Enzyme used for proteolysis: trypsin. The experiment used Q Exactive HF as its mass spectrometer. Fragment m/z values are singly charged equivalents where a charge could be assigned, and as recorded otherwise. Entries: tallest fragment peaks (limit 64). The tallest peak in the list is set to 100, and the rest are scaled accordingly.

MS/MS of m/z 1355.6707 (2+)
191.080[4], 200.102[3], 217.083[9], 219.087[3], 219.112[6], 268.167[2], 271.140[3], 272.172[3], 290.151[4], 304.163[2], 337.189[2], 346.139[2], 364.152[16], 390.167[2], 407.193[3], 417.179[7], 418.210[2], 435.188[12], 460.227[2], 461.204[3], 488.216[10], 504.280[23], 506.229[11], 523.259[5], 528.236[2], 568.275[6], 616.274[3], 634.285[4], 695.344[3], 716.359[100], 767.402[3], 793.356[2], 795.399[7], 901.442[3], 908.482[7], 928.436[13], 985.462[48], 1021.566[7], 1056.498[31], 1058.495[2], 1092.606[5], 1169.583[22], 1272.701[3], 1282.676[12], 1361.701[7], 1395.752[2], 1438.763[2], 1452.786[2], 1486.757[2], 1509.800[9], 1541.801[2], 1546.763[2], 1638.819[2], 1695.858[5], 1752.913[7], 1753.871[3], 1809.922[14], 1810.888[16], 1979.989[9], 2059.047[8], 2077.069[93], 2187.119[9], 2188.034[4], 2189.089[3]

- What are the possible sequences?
  SEFAAQPGLGGGEGGLLLAGPDPDSLER (confidence 0.99)

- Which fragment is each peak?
  * 200.10 = int AQ
* 217.08 = b2
* 219.11 = int FA
* 268.17 = int PGL
* 271.14 = int AAQ
* 290.15 = int FAA
* 304.16 = y2
* 346.14 = b3-H2O
* 364.15 = b3
* 407.19 = a4
* 417.18 = b4-H2O
* 418.21 = int FAAQ
* 435.19 = b4
* 488.22 = b5-H2O
* 504.28 = y4
* 506.23 = b5
* 616.27 = b6-H2O
* 634.29 = b6
* 716.36 = y6
* 901.44 = b9
* 928.44 = y8
* 985.46 = y9
* 1056.50 = y10
* 1169.58 = y11
* 1282.68 = y12
* 1395.75 = y13
* 1452.79 = y14
* 1509.80 = y15
* 1638.82 = y16
* 1695.86 = y17
* 1809.92 = y19
* 1979.99 = y21
* 2059.05 = y22-H2O
* 2077.07 = y22
* 2187.12 = y23-H2O

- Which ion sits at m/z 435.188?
  m/z 435.188 = b4; the first 4 residues (SEFA), charge 1+.

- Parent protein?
  Phenolphthiocerol synthesis polyketide synthase type I Pks15/1 (SRIMR7_01755, A0ABY3YSW9), residues 3755 to 3782.

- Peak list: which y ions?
  y2, y4, y6, y8, y9, y10, y11, y12, y13, y14, y15, y16, y17, y19, y21 and y22.